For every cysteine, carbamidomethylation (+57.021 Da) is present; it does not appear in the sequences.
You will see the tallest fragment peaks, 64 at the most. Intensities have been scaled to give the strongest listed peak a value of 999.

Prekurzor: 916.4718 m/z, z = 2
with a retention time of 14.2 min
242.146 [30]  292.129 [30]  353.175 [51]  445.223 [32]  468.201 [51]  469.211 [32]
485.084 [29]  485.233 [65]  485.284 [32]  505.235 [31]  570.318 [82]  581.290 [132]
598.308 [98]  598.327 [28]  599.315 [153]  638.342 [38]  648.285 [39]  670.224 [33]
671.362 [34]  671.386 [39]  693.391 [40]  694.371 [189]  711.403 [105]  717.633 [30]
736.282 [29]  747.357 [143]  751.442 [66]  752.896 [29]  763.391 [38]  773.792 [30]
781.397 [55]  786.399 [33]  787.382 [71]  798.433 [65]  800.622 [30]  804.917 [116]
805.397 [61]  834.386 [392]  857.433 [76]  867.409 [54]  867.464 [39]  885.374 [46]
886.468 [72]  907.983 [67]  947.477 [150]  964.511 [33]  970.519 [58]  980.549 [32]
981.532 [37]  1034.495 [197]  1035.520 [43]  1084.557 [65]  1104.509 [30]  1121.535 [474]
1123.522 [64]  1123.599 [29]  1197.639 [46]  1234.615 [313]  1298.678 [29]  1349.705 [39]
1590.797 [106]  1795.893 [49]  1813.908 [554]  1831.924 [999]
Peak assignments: 648.285 -> y5; 747.357 -> y6 +V; 834.386 -> y7 +S; 947.477 -> y8 +L; 1034.495 -> y9 +S; 1121.535 -> y10 +S; 1234.615 -> y11 +L; 1590.797 -> y14 +QDI; 242.146 -> b2 +QL; 485.233 -> b4 +QD; 598.327 -> b5 +I; 711.403 -> b6 +L; 798.433 -> b7 +S; 1104.509 -> y10-NH3; 787.382 -> y14-NH3++; 353.175 -> b3-NH3; 468.201 -> b4-NH3; 581.290 -> b5-NH3; 693.391 -> b6-H2O; 694.371 -> b6-NH3; 781.397 -> b7-NH3; 867.464 -> b8-H2O; 980.549 -> b9-H2O; 981.532 -> b9-NH3; 570.318 -> a5; 1831.924 -> precursor
Shortlist: {"QLQDILSSLSVQEESR": "high, 99%"}
Mods: none | Monoisotopic mass: 1830.9323 Da | Error: -1.8 ppm | Explained intensity: 62% | Backbone bonds with an ion: 9 of 15 | Protein: Coiled-coil domain-containing protein 13 (Ccdc13, D3YV10) | Residues: 393-408 | Taxon: Mus musculus | Order not shown by the fragments: Q1-L2, Q3-D4, Q12-R16

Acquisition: Sample: Mus musculus. Digest: trypsin. Tandem mass spectra were obtained on timsTOF Pro.